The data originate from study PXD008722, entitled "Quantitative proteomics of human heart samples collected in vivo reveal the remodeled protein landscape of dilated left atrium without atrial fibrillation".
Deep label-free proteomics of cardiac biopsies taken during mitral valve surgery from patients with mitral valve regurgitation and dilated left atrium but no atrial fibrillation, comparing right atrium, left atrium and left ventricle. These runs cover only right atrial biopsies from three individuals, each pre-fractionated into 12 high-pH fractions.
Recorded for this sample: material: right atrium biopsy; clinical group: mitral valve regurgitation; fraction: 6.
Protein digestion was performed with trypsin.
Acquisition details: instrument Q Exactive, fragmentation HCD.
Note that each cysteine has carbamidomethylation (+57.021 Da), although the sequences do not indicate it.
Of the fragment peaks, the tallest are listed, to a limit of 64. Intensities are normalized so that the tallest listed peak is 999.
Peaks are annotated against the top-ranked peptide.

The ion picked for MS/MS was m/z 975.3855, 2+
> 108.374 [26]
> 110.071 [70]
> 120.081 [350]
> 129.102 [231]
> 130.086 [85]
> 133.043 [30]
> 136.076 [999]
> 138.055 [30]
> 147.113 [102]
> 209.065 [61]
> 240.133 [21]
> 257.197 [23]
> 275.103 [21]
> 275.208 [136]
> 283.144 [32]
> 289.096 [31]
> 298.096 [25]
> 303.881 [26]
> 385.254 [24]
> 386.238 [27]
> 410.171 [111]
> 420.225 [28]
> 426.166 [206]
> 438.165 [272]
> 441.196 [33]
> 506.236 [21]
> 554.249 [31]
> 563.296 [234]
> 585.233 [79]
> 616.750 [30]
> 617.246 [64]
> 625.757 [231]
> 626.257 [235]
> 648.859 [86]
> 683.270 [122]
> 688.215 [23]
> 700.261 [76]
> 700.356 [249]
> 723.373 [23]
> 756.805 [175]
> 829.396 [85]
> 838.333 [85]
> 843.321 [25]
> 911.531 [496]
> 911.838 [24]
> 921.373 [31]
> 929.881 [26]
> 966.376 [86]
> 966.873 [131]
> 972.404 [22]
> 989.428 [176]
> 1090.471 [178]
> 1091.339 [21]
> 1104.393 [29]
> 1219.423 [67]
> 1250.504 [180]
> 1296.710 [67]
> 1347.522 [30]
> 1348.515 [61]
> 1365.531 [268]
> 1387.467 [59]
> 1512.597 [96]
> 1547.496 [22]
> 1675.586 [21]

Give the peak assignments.
147.113 [y1] | 275.208 [y2] | 563.296 [y4] | 700.356 [y5] | 829.396 [y6] | 989.428 [y7] | 1090.471 [y8] | 1250.504 [y9] | 625.757 [y9++] | 1365.531 [y10] | 683.270 [y10++] | 1512.597 [y11] | 756.805 [y11++] | 838.333 [y12++] | 275.103 [b2] | 438.165 [b3] | 585.233 [b4] | 700.261 [b5] | 1387.467 [b10] | 1547.496 [b11] | 129.102 [y1-H2O] | 130.086 [y1-NH3] | 257.197 [y2-H2O] | 385.254 [y3-H2O] | 386.238 [y3-NH3] | 972.404 [y7-NH3] | 616.750 [y9-H2O++] | 617.246 [y9-NH3++] | 1347.522 [y10-H2O] | 1348.515 [y10-NH3] | 410.171 [a3] | 966.376 [prec-H2O++] | 966.873 [prec-NH3++] | 289.096 [internal-CQ] | 298.096 [internal-HC] | 426.166 [internal-YFD] | 554.249 [internal-HCQK] | 110.071 [immonium H] | 120.081 [immonium F] | 133.043 [immonium C(cam)] | 136.076 [immonium Y] | 626.257 [y9++ isotope]

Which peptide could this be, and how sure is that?
[-17.0265]-QYYFDCTCEHCQKK
Estimated confidence: very strong
Other candidates: none

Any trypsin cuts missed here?
Missed after K13; count 1.

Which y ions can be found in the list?
y1, y2, y4, y5, y6, y7, y8, y9, y10, y11 and y12.

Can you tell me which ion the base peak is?
m/z 136.076 = immonium Y; the immonium ion of tyrosine.

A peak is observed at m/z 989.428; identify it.
The ion observed at m/z 989.428 is y7. It represents the last 7 residues (CEHCQKK), charge 1+.